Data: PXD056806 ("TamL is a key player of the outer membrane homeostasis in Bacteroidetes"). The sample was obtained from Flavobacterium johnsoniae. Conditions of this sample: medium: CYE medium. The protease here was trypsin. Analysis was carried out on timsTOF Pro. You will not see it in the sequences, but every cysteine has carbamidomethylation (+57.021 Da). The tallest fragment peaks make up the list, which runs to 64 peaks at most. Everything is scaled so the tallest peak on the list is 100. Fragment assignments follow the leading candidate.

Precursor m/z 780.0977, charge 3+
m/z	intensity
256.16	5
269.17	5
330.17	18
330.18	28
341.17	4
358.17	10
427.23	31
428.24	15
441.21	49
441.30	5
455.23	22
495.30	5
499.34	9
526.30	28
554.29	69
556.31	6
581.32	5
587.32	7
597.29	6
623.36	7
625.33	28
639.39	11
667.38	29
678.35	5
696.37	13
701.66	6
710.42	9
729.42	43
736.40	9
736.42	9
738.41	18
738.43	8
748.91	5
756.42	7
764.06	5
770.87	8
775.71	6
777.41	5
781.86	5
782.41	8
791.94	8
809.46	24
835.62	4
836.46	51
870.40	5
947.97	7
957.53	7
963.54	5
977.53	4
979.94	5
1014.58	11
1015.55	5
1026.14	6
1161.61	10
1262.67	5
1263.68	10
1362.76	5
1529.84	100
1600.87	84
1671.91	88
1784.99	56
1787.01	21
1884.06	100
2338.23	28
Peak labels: 499.34 -> y4, 729.42 -> y6 +TE, 957.53 -> y8 +DI, 1014.58 -> y9 +G, 1161.61 -> y10 +F, 581.32 -> y10^2, 1262.67 -> y11 +T, 1529.84 -> y14 +PAV, 1600.87 -> y15 +A, 1671.91 -> y16 +A, 836.46 -> y16^2, 1784.99 -> y17 +L, 1884.06 -> y18 +V, 358.17 -> b3 +LD[Dehydrated]F, 455.23 -> b4 +P, 554.29 -> b5 +V, 667.38 -> b6 +L, 738.41 -> b7 +A, 809.46 -> b8 +A, 977.53 -> b10 +PA, 756.42 -> y14-H2O^2, 791.94 -> y15-H2O^2, 330.18 -> a3, 526.30 -> a5, 639.39 -> a6, 710.42 -> a7, 256.16 -> internal-LAA, 441.21 -> internal-D[Dehydrated]FPV
Candidate: LD[Dehydrated]FPVLAAPAVTFGDITEVPKR
Confidence: highly likely, 85%
Could also be: none of these (less likely, 15%)
Molecular formula: C110H172N26O30
Theoretical neutral mass: 2337.2733 Da
Precursor mass error: -0.9 ppm
Intensity explained: 73%
Bonds covered: 13 of 21
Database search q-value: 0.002
Residues whose order the peaks leave open: L1-F3, P9-A10, D15-I16, T17-E18, V19-R22